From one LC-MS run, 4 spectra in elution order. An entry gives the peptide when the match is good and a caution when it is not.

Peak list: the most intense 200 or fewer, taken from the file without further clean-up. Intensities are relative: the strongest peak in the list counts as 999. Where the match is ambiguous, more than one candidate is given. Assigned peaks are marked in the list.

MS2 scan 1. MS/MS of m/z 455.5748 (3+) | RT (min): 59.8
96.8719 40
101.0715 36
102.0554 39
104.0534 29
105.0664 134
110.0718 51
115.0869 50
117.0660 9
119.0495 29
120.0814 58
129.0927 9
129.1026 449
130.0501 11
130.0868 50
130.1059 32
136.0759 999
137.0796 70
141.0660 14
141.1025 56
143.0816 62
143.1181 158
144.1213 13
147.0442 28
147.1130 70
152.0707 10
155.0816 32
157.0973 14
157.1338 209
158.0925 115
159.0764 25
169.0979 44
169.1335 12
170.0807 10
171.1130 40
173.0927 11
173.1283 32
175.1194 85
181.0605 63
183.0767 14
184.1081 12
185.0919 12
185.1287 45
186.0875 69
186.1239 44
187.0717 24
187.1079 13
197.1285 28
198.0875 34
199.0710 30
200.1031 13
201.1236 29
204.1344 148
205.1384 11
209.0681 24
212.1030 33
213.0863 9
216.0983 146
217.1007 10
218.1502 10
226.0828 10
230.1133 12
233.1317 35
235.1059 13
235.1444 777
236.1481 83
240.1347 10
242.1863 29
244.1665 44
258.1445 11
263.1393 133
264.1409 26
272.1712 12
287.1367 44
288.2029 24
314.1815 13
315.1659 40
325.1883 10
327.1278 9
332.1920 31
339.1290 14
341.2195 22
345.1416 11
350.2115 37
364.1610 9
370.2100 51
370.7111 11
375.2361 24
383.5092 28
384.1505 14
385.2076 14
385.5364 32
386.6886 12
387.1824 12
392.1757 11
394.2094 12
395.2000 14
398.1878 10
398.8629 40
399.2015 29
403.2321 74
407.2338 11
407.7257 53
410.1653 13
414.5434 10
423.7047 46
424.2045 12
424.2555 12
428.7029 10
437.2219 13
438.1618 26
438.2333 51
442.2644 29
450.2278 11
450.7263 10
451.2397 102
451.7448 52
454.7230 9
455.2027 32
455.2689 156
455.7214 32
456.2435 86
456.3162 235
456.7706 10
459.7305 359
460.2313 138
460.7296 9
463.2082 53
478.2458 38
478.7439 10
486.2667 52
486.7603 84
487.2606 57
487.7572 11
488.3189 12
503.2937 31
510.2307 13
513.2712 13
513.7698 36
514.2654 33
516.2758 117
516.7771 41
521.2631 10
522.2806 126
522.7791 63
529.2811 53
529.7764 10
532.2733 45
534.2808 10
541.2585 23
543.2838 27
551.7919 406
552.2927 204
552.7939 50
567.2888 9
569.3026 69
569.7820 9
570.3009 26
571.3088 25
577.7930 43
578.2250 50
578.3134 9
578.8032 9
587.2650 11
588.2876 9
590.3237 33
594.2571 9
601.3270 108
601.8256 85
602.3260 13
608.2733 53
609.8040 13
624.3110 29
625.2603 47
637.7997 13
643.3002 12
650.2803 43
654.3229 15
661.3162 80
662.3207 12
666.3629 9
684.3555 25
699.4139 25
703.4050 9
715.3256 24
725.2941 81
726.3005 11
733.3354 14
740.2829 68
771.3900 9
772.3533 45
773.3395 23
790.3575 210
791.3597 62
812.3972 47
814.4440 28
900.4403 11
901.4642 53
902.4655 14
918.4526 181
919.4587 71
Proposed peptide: not identified

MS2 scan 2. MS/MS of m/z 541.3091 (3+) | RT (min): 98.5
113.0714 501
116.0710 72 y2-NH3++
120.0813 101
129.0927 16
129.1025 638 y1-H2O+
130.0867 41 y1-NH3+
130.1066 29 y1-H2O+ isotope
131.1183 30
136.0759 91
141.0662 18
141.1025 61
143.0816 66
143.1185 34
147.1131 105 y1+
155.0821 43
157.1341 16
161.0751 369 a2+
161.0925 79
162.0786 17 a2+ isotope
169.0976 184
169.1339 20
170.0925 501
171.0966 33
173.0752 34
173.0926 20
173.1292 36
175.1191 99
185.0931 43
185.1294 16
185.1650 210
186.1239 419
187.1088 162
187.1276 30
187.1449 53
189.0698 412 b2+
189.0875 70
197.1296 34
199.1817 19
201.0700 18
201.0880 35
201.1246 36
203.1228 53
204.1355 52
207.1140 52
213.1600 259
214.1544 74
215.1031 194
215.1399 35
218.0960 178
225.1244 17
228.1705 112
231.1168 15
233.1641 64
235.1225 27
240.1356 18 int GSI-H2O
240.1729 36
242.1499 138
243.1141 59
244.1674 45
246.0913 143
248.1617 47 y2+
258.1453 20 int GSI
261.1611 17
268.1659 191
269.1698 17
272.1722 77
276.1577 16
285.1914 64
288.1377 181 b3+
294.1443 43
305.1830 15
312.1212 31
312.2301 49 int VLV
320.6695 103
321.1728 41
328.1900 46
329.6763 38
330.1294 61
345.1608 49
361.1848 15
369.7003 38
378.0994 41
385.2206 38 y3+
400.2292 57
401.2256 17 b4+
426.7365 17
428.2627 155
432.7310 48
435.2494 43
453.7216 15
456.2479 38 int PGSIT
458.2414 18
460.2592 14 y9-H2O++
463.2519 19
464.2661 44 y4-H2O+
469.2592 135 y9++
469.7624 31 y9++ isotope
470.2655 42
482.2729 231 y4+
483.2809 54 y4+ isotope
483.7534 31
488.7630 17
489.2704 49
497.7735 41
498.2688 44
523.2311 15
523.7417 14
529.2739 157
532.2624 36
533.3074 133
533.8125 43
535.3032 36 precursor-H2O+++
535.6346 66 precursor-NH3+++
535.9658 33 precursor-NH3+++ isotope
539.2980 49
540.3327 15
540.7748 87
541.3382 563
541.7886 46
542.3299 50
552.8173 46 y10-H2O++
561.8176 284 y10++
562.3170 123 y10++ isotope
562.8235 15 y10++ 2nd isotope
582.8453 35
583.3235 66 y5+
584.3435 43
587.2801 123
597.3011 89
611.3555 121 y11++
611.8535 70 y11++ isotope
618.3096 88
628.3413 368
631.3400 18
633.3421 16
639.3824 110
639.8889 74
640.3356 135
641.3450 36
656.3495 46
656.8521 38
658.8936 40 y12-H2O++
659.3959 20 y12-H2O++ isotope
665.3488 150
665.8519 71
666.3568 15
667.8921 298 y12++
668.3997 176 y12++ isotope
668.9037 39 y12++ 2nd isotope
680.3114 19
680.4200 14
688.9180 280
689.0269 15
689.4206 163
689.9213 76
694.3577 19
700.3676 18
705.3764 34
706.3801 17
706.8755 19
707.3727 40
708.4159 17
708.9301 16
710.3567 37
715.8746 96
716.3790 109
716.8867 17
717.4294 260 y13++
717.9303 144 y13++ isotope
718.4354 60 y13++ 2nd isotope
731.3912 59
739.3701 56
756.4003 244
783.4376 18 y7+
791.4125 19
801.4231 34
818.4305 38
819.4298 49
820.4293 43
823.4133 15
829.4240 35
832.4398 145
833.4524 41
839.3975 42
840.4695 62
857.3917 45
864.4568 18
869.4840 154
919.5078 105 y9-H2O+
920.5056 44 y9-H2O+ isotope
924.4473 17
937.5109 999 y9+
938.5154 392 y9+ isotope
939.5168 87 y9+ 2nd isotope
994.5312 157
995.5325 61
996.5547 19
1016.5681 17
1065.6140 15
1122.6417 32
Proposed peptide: GMVLVK(+57.02)PGSITPHTK
How sure: favoured, 70%

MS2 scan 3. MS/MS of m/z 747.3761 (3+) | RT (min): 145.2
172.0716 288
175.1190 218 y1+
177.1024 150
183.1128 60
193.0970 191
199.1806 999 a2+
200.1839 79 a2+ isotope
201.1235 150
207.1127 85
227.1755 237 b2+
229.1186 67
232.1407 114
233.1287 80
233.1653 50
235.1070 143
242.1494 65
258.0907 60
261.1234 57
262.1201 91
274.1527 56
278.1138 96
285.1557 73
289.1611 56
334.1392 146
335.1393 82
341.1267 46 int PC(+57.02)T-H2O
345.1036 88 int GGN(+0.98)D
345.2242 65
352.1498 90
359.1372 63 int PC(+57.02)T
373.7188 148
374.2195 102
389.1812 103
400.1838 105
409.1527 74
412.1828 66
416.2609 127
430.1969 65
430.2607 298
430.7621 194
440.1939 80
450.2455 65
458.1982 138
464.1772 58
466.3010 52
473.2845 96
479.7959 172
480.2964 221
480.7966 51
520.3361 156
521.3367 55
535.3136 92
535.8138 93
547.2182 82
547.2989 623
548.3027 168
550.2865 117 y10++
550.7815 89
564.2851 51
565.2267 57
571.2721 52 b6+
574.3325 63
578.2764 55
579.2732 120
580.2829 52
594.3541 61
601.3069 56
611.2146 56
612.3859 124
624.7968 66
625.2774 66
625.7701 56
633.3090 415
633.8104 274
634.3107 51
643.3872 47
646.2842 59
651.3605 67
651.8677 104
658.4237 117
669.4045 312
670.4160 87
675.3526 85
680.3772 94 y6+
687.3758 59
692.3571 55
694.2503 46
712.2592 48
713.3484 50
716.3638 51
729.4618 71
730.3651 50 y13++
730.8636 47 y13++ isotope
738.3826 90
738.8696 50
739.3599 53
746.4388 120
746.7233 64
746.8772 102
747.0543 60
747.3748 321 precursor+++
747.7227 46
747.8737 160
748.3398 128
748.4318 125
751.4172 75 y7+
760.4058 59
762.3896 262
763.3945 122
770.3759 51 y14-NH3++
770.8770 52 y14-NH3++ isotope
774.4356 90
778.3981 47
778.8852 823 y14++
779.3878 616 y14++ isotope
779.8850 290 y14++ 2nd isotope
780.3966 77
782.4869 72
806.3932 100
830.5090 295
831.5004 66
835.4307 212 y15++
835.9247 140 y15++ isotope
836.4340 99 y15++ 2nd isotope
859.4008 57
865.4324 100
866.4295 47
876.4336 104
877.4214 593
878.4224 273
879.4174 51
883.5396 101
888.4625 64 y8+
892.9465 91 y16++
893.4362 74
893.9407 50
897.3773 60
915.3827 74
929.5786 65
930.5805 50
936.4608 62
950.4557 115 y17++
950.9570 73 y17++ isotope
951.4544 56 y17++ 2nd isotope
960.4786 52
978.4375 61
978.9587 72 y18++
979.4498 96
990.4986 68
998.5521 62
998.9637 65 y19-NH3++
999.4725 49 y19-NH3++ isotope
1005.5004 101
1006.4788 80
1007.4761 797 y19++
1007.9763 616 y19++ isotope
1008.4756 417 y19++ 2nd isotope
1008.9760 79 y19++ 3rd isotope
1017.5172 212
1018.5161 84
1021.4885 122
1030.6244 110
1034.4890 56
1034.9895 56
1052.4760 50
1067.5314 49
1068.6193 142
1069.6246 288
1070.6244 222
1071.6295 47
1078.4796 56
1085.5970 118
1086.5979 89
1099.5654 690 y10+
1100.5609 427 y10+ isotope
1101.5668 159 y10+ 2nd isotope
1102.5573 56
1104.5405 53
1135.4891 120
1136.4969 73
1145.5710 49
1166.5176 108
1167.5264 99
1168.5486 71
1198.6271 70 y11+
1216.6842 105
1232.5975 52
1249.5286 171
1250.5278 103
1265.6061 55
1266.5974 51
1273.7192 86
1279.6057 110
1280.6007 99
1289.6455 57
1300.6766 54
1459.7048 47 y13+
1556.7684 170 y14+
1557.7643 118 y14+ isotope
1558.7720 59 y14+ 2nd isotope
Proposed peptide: LIGGN(+0.98)DLPC(+57.02)TVPNHASALYAR
How sure: probable, 95%

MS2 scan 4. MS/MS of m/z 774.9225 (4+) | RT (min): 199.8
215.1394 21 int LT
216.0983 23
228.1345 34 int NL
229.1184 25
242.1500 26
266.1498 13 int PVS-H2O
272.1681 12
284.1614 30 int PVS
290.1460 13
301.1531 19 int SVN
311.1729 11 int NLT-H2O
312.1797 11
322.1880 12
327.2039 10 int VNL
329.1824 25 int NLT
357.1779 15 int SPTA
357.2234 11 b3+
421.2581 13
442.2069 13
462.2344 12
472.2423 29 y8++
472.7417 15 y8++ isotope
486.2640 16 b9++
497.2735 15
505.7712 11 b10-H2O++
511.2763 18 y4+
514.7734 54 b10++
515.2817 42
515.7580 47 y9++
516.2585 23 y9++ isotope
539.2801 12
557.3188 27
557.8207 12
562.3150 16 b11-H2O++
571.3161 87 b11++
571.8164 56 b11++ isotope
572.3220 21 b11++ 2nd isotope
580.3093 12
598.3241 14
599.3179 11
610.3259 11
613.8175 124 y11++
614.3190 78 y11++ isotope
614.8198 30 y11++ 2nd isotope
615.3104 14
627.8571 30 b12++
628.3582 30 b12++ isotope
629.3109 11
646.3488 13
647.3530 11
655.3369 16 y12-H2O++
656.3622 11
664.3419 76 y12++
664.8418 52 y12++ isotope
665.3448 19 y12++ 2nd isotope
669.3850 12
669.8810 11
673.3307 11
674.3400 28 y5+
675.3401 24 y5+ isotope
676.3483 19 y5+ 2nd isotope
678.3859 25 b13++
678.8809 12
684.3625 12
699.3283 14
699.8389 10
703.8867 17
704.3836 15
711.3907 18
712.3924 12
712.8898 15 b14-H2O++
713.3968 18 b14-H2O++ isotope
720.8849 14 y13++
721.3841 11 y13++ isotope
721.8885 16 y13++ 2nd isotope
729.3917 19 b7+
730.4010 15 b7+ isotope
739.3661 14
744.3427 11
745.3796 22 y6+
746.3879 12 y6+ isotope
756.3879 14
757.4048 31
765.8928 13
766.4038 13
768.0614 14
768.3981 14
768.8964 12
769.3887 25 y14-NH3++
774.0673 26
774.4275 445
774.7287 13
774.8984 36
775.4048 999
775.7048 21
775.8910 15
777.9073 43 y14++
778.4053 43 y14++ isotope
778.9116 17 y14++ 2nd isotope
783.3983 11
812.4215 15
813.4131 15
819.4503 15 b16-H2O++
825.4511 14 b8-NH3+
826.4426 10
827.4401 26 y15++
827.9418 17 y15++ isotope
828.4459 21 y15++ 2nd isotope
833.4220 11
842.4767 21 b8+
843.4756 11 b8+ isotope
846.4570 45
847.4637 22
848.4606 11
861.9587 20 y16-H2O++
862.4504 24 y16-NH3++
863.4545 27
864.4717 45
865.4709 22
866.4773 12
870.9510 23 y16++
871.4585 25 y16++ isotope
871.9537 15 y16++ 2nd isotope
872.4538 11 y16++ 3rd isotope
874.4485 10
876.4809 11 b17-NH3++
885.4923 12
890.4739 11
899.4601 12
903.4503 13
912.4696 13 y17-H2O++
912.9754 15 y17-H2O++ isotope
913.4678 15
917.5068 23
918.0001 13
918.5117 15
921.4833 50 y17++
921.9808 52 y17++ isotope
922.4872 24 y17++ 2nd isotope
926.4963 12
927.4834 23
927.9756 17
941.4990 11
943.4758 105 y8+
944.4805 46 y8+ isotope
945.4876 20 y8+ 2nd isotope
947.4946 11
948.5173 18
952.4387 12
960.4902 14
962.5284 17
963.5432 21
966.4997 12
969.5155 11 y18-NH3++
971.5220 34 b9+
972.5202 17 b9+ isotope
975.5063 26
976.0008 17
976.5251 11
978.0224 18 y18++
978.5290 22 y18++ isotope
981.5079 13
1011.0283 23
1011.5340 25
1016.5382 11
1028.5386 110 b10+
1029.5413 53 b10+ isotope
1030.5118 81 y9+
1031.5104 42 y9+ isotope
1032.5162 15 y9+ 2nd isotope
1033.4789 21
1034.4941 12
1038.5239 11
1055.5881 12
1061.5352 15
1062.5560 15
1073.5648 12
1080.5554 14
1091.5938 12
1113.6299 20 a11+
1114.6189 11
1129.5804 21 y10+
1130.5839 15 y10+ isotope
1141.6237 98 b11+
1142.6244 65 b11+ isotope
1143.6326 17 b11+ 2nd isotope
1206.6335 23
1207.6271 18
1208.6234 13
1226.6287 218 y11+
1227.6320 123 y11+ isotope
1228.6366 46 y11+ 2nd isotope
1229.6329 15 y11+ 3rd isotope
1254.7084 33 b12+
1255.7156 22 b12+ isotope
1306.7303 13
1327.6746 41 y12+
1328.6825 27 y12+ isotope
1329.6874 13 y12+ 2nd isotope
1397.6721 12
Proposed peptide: LSRPSTSLEGLLTSVNLTPVSPTAYAQHR with an M+1 precursor
How sure: secure, 99%

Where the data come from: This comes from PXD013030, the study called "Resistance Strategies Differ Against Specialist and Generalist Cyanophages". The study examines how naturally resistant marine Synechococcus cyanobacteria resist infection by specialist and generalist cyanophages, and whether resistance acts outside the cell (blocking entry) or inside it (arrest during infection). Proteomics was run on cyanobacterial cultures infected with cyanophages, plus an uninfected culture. Proteins were subjected to digestion with trypsin. How were the spectra acquired? On Q Exactive, using HCD.